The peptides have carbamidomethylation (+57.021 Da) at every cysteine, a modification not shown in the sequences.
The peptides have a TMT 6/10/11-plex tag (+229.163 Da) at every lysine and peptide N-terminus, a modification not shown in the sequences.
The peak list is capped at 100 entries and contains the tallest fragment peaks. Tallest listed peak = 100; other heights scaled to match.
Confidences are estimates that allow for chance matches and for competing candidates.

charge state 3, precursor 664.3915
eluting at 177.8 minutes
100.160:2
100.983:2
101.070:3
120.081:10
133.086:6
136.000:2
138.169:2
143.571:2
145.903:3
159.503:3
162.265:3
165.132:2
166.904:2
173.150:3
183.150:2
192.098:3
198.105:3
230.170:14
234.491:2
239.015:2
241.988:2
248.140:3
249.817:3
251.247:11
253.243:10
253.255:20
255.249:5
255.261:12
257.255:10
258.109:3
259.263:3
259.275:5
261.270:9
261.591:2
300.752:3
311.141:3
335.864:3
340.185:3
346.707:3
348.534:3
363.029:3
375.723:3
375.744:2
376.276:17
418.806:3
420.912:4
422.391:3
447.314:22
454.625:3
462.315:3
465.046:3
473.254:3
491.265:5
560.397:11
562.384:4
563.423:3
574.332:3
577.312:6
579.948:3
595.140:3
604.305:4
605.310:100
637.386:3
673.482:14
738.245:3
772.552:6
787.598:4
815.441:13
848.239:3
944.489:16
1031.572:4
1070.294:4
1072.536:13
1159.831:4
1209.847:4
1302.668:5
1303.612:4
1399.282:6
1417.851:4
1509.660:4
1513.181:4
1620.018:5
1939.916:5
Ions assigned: 376.28 y1, 447.31 y2, 560.40 y3, 673.48 y4, 772.55 y5, 491.27 b3, 605.31 b4, 815.44 b6, 944.49 b7, 1072.54 b8, 473.25 b3-H2O, 577.31 a4, 258.11 internal EQ, 340.19 internal PLE, 101.07 imm Q, 120.08 imm F, 230.17 whole tag
Likeliest peptide: SSSNPLEQFVLLAK
Conf.: 99%
Elemental formula: C85[13C]8H153N19[15N]2O26
Precursor mass error: +1.1 ppm
Matched intensity: 49%
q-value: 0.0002
Order taken from the database: S1-S3, P5-L6

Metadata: Biological source: Mytilus galloprovincialis. Recorded for this sample: material: oocytes; multiplexed conditions: seawater control, DMSO 1.5 M, ethylene glycol 1.5 M, each cryoprotectant with flash freezing or monitored slow freezing; fraction: 7. Digest: trypsin. Instrument | LTQ Orbitrap Elite.